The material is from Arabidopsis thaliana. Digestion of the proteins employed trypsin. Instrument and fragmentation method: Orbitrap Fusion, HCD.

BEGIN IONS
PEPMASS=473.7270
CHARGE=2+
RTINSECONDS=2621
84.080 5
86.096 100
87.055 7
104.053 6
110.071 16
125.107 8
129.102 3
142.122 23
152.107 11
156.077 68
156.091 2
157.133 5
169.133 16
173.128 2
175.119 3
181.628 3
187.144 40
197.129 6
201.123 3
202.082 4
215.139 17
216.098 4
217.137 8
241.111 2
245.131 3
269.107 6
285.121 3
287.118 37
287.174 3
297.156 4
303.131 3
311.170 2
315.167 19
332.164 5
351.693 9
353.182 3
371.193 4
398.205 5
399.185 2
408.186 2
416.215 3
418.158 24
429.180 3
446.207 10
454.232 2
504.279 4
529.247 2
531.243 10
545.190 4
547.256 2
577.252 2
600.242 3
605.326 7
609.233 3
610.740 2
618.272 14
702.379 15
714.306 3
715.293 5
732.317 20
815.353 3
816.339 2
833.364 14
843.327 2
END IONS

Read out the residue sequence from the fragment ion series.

For precursor m/z 473.7270 and charge 2+: neutral mass 945.439 Da.

y ions in order from the C-terminus, measured from water plus a proton (19.018):
y1 156.077: +137.059 = H
y2 287.118: +131.041 = M
y3 418.158: +131.040 = M
y4 531.243: +113.085 = L/I
y5 618.272: +87.029 = S
y6 732.317: +114.045 = N
y7 833.364: +101.047 = T
MH+ - last y ion: 113.08 = L/I

The b series goes from the N-terminus, and its starting value is a proton (1.007):
b2 215.139: +214.132 = a gap that fits L/I + T (order open)
b4 416.215: +201.076 = a gap that fits N + S (order open)

So the match is LTNSLMMH, and its mass works out to 945.441 Da. The mass differences alone cannot distinguish L from I.

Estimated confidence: very strong
Explained peaks: imm. L/I 86.096 | y1 156.077 | a2 187.144 | y2 287.118 | y3 418.158 | y6 732.317 | internal-NSL 315.167 | b2 215.139 | imm. H 110.071 | y5 618.272 | y7 833.364 | internal-NSLM 446.207 | y4 531.243 | internal-LM-CO 217.137 | imm. N 87.055 | b2-H2O 197.129 | imm. M 104.053 | y2-H2O 269.107 | b4-H2O 398.205 | internal-SLM 332.164 | y6-NH3 715.293 | internal-NS 202.082 | internal-NSL-H2O 297.156 | internal-TN 216.098 | internal-LM 245.131 | internal-TNS 303.131 | internal-SL 201.123 | b4 416.215 | internal-TNS-H2O 285.121 | y6-H2O 714.306 | y7-H2O 815.353 | b3-H2O 311.170 | b4-NH3 399.185 | internal-SL-CO 173.128 | y7-NH3 816.339